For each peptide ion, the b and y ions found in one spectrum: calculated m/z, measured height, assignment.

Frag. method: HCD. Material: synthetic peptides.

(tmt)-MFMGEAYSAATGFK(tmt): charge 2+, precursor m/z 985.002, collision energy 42
361.211 100 b1
376.276 41 y1
508.279 52 b2
523.344 11 y2
580.366 20 y3
639.320 17 b3
681.413 15 y4
696.341 15 b4
752.450 9 y5
823.488 4 y6
825.384 32 b5
896.421 17 b6
910.520 5 y7
1059.484 6 b7
1073.583 2 y8
1144.620 2 y9
1146.516 4 b8
1217.553 2 b9
1288.590 1 b10

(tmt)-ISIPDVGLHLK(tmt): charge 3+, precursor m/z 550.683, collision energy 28
313.713 35 y3^2
343.254 2 b1
370.255 6 y4^2
376.276 20 y1
398.766 7 y5^2
448.300 100 y6^2
489.360 27 y2
543.370 8 b3
554.340 3 y8^2
581.345 31 b9^2
626.419 15 y3
637.887 11 b10^2
654.398 2 y10^2
755.450 46 b5
796.524 2 y5
854.518 3 b6
911.540 10 b7
1024.624 11 b8

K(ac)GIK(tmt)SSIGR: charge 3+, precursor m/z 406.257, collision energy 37
171.113 3 b3^2
175.119 46 y1
228.134 39 b2
232.140 12 y2
341.218 11 b3
345.224 12 y3
349.742 3 b4^2
432.257 15 y4
438.777 58 y6^2
495.319 37 y7^2
519.289 43 y5
523.830 100 y8^2

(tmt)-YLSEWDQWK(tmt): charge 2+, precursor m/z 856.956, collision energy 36
376.276 80 y1
393.234 100 b1
506.318 51 b2
562.355 51 y2
593.350 33 b3
690.414 77 y3
722.392 61 b4
805.441 31 y4
908.472 16 b5
991.520 31 y5
1023.498 93 b6
1120.562 13 y6
1151.557 39 b7
1207.594 33 y7
1320.679 26 y8
1337.636 11 b8

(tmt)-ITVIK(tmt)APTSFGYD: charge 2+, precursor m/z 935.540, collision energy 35
297.108 12 y2
343.254 80 b1
354.130 7 y3
444.302 57 b2
542.878 85 b6^2
543.370 100 b3
591.405 4 b7^2
641.929 49 b8^2
656.454 45 b4
685.445 50 b9^2
758.979 42 b10^2
786.330 23 y7
787.490 77 b11^2
857.368 5 y8
869.021 25 b12^2
1013.712 27 b5
1084.749 19 b6
1214.625 19 y9
1327.710 18 y10
1426.778 5 y11
1527.826 15 y12